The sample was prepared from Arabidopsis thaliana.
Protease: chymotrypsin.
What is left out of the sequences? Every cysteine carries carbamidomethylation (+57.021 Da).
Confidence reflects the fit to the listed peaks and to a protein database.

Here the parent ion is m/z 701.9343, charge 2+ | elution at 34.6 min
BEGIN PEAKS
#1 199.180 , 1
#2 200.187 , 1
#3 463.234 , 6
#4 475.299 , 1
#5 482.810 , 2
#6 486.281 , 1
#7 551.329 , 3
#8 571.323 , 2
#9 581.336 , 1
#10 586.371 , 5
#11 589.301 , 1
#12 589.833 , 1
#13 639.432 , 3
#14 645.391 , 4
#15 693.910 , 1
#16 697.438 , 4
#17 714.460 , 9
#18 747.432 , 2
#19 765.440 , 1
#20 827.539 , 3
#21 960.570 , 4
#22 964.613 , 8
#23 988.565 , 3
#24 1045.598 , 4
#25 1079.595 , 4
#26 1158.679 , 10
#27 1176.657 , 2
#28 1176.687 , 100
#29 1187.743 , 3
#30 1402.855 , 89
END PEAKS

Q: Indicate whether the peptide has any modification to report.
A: No.

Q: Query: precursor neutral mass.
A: 1401.854 Da, found by subtracting 1.00728 from the m/z and multiplying the difference by 2.

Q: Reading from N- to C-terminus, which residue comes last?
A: The residue is leucine or isoleucine (L/I).

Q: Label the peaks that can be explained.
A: 586.371 y5+, 714.460 y6+, 827.539 y7+, 964.613 y8+, 482.810 y8++, 1176.687 y10+, 645.391 y11++, 551.329 b9++, 697.438 y6-NH3+, 1158.679 y10-H2O+, 199.180 a2+, 1402.855 precursor+, 463.234 int(IPDH), 747.432 int(PDHIKR)

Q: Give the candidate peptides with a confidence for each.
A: LIPDHIKRQLGL, confident, 99%

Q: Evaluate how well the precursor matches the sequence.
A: The m/z should be 701.9301 in theory, so the error is +6.0 ppm.

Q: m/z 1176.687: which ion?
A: m/z 1176.687 corresponds to y10+, i.e. the last 10 residues (PDHIKRQLGL), charge 1+.